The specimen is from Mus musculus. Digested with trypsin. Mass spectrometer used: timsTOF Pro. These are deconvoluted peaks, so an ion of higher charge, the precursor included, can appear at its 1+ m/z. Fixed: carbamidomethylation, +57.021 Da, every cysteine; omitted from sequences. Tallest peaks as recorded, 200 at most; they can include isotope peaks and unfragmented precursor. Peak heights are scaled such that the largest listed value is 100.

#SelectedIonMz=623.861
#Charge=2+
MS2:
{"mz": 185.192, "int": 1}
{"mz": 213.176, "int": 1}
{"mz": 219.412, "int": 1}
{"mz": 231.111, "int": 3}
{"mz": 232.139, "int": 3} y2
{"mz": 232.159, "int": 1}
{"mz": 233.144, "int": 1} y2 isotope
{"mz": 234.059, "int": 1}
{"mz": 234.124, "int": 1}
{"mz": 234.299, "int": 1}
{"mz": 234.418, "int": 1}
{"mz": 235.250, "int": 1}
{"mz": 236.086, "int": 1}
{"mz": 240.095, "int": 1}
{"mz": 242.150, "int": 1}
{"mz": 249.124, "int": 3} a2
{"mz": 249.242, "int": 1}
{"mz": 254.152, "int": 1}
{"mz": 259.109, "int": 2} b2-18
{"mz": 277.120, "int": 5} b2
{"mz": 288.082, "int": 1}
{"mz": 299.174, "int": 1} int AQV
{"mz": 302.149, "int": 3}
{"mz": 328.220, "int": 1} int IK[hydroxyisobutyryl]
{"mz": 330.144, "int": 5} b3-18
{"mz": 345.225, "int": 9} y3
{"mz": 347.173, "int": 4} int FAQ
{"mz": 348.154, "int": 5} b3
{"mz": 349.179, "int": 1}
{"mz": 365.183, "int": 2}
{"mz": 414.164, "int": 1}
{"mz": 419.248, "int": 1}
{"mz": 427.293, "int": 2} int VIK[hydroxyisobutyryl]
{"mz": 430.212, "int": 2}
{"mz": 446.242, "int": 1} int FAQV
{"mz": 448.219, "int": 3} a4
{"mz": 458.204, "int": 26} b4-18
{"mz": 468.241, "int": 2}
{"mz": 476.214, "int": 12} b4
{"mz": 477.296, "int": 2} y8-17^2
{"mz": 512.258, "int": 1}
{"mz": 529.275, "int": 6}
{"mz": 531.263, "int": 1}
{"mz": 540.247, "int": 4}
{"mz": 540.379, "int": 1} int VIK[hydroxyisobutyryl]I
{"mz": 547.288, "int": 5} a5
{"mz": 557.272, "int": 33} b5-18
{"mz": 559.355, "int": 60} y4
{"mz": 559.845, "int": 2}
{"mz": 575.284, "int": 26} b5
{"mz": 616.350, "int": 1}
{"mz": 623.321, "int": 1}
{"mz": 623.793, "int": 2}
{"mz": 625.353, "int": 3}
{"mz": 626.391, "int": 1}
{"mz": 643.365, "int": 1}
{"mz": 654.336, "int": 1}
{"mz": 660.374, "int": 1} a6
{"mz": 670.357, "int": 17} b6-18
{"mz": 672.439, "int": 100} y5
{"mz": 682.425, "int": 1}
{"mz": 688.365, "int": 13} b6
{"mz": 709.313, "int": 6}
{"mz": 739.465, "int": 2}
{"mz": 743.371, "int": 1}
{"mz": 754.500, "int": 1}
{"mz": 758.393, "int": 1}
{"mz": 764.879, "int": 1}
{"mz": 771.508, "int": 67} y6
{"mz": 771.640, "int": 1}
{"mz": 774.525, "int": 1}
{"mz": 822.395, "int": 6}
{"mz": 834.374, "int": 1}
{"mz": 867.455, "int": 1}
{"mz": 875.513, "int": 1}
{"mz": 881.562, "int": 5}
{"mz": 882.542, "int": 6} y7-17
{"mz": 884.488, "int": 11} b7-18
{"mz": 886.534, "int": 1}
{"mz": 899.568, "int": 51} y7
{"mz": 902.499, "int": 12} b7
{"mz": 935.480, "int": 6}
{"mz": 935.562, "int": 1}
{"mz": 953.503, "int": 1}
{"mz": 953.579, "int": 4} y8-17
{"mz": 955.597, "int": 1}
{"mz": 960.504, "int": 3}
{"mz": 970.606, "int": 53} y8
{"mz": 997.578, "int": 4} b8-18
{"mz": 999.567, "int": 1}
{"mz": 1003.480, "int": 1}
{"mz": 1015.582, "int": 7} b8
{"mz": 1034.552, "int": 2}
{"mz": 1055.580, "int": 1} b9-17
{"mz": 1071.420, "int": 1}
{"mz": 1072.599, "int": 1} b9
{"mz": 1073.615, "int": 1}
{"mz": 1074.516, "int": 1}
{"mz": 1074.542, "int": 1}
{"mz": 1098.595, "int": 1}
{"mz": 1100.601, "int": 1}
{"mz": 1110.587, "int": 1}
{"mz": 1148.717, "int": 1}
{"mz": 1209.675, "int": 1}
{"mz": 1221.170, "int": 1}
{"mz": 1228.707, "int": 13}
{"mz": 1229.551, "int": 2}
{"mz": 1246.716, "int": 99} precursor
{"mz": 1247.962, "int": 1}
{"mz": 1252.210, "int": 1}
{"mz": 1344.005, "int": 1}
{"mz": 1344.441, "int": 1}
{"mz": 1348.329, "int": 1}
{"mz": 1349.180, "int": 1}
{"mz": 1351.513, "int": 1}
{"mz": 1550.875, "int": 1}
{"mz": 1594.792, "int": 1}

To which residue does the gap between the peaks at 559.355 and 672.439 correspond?
Here the gap is 113.084, a match for leucine or isoleucine (L/I) with its residue mass of 113.084.

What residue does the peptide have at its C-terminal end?
R (arginine).

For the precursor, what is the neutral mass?
It comes to 1245.707 Da, via (m/z − 1.00728) × 2.

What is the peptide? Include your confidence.
EFAQVIK[hydroxyisobutyryl]IGR
Confidence: probable, 90%